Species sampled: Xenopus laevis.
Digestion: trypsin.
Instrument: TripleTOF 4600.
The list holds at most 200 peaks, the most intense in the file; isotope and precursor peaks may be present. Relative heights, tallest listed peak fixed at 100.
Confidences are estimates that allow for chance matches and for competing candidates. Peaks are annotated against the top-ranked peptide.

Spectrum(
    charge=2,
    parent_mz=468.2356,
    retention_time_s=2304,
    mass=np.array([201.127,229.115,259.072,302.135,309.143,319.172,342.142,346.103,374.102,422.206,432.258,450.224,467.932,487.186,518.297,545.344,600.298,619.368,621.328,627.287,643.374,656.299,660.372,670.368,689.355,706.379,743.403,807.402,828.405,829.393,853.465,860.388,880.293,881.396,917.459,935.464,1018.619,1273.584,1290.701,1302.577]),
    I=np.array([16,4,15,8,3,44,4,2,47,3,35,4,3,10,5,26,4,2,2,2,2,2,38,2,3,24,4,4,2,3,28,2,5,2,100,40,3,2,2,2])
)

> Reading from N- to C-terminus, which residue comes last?
Residue: arginine (R).

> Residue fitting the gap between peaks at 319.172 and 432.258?
A gap of 113.086 fits leucine or isoleucine (L/I), residue mass 113.084.

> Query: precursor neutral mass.
Computed: 934.457 Da. Method: (m/z − 1.00728) × 2.

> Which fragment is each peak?
319.172	y3 +GSR
432.258	y4 +I
545.344	y5 +L
660.372	y6 +D
807.402	y7 +M[+15.9949]
743.403	y7-CH4SO
259.072	b2-NH3
374.102	b3-NH3
487.186	b4-NH3
656.299	b6-H2O
935.464	parent

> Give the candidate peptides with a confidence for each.
QM[+15.9949]DLIGSR (prob. 0.99)

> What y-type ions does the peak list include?
y3, y4, y5, y6 and y7.

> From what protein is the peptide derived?
Small ribosomal subunit protein uS9m (XELAEV_18012963mg, A0A974DQI4), residues 221 to 228 (shared; other genes: 1).